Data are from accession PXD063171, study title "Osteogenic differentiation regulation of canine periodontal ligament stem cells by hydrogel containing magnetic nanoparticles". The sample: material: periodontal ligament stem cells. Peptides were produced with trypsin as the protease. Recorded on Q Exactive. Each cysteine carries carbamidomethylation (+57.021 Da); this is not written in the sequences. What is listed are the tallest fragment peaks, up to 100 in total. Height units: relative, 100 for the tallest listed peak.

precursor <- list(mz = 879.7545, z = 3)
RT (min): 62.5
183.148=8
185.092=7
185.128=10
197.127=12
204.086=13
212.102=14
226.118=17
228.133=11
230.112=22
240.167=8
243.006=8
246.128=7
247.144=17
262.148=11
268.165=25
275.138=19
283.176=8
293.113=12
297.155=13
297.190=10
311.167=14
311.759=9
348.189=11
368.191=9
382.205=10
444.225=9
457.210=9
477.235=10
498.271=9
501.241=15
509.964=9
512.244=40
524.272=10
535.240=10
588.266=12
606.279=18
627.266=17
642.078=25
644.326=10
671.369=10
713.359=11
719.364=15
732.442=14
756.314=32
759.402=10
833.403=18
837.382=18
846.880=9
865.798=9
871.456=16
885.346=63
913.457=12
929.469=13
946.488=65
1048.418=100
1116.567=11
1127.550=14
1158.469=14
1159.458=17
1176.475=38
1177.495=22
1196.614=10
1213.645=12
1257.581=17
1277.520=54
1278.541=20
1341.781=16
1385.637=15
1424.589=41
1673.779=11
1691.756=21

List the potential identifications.
  ALYEELNLPAVFTQYEEDSYSR | confident, 99%

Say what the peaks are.
262.148 [y_2] | 512.244 [y_4] | 627.266 [y_5] | 756.314 [y_6] | 885.346 [y_7] | 1048.418 [y_8] | 1176.475 [y_9] | 1277.520 [y_10] | 1424.589 [y_11] | 1691.756 [y_14] | 185.128 [b_2] | 348.189 [b_3] | 477.235 [b_4] | 606.279 [b_5] | 719.364 [b_6] | 833.403 [b_7] | 946.488 [b_8] | 1213.645 [b_11] | 1158.469 [y_9-H2O] | 1159.458 [y_9-NH3] | 837.382 [y_14-H2O(2+)] | 588.266 [b_5-H2O] | 929.469 [b_8-NH3] | 1196.614 [b_11-NH3] | 212.102 [int(TQ-H2O)] | 228.133 [int(LN)] | 230.112 [int(TQ)] | 247.144 [int(VF)] | 268.165 [int(PAV)] | 293.113 [int(YE)] | 535.240 [int(LYEE)]

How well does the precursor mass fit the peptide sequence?
A theoretical m/z of 879.7500 puts the error at +5.1 ppm.

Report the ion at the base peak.
The signal at m/z 1048.418 is annotated y_8: the last 8 residues (YEEDSYSR), charge 1+.

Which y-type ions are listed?
y2, y4, y5, y6, y7, y8, y9, y10, y11 and y14.